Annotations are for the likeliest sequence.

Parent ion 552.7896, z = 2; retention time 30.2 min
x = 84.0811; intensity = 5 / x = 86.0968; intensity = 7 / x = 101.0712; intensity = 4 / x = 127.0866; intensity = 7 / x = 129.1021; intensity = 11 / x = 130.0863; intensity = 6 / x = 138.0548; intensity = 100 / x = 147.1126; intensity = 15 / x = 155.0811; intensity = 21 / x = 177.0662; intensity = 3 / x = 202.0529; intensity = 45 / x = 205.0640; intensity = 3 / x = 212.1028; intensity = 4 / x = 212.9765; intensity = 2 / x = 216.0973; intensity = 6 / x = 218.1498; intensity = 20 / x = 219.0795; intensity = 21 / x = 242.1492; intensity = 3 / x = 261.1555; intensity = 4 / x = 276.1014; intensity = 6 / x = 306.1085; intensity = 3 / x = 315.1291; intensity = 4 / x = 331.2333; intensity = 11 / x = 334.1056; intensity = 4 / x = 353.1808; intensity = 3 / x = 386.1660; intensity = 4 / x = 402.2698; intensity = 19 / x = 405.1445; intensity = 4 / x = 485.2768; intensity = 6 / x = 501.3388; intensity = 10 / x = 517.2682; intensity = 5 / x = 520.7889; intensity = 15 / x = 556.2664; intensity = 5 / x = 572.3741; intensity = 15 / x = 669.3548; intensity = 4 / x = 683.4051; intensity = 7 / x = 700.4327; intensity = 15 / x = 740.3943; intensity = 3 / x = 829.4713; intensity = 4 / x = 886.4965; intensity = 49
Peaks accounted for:
- y1 +K, 147.11
- y2 +A, 218.15
- y3 +L, 331.23
- y4 +A, 402.27
- y5 +V, 501.34
- y6 +A, 572.37
- y7 +Q, 700.43
- y8 +E, 829.47
- y9 +G, 886.50
- y10²⁺ +M[Oxidation], 517.27
- b2 +AM[Oxidation], 219.08
- b3 +G, 276.10
- b4 +E, 405.14
- y1-H2O, 129.10
- y1-NH3, 130.09
- y7-NH3, 683.41
- b2-CH4SO, 155.08
- b3-CH4SO, 212.10
- prec-CH4SO²⁺, 520.79
- int(M[Oxidation]G), 205.06
- int(AVA), 242.15
- int(GEQ), 315.13
- int(M[Oxidation]GE), 334.11
- int(GEQA), 386.17
- imm K-NH3, 84.08
- imm L/I, 86.10
- imm Q, 101.07
Suggested sequence: AM[Oxidation]GEQAVALAK
Assignment confidence: firm
PTMs: oxidation on M2 | Elemental formula: C46H81N13O16S | Monoisotopic mass: 1103.5645 Da | Precursor mass error: +0.1 ppm | Protein match: Propionyl-CoA carboxylase alpha chain, mitochondrial (PCCA, A0A3Q1LYL5) | Location: 315-325 | Species: Bos taurus | Measured neutral mass: 1103.565 Da | Order taken from the database: none

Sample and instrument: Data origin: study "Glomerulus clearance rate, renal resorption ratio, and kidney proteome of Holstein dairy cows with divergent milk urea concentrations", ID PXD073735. Source species: Bos taurus. Sample conditions: strain: German Holstein; material: kidney cortex and medulla; medium: total mixed ration, 15% crude protein. Cleavage enzyme: trypsin. Source instrument: Q Exactive HF.